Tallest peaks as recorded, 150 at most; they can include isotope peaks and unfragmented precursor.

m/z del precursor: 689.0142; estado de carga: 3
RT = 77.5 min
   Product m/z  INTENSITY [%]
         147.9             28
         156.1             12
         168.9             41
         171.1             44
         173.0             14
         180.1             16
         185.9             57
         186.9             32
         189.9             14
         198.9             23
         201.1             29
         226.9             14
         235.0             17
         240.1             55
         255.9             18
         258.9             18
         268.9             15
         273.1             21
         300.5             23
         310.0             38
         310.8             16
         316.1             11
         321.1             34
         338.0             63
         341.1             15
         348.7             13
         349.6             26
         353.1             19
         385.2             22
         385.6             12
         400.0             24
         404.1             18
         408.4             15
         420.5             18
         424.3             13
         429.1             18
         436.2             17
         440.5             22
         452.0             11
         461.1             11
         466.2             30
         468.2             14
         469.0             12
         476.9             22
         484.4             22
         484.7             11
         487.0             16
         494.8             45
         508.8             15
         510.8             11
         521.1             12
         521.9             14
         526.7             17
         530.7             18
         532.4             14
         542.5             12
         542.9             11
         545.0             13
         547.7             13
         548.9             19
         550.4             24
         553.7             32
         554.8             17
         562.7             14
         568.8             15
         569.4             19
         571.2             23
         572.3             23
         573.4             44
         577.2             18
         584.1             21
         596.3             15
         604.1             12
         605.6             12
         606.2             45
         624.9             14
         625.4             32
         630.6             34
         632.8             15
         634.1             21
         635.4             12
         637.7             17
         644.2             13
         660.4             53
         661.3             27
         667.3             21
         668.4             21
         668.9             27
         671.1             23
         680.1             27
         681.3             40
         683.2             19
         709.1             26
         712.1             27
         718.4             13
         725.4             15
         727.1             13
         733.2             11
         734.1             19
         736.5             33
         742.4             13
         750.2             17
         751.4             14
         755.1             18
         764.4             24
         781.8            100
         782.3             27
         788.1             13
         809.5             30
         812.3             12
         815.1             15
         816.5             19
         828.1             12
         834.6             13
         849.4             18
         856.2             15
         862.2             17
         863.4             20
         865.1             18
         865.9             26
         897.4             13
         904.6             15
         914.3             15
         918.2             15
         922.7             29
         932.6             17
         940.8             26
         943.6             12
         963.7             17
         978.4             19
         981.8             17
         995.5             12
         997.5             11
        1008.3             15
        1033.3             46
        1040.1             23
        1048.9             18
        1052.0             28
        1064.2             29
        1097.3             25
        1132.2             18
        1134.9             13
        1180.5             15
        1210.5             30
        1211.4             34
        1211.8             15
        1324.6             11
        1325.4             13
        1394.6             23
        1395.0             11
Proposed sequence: ANSTEPAAILAEM[+15.9949]PKTNYK
Match confidence: fairly confident
Lower-ranked matches: -
Modifications: oxidation on M13
Calculated monoisotopic mass: 2064.0198 Da
Explained intensity: 15%
Bond coverage: 10 of 18
Protein: ABC-type transporter, periplasmic component: HAAT family (livK2, Q0K7B6)
Peaks accounted for: b_2-NH3 (168.9) | b_2 (185.9) | b_3 (273.1) | y_2 (310.0) | b_10++ (484.7) | y_10++ (606.2) | b_7 (671.1) | y_13++ or y_6-NH3 (733.2) | y_6 (750.2) | y_14++ (781.8) | y_7 (897.4) | y_18++ (997.5) | y_9 (1097.3) | y_10 (1210.5) | y_12 (1394.6)

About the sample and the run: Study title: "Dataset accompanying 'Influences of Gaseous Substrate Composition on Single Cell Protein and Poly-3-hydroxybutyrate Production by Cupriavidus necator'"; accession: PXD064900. The sample was taken from Cupriavidus necator H16. Cell lysis and trypsin digestion by pressure cycling; nanoLC 240 min on Ultimate 3000 with Orbitrap Fusion Lumos, data-dependent OT-IT acquisition; label-free quantification in Proteome Discoverer. Experimental condition: strain: H16 (ATCC 17699); material: cell pellet; medium: defined minimal medium DSM 55 modified. The enzyme used for digestion was trypsin. Instrument of acquisition: Orbitrap Fusion Lumos. Fragment m/z values are accurate only to about 0.5.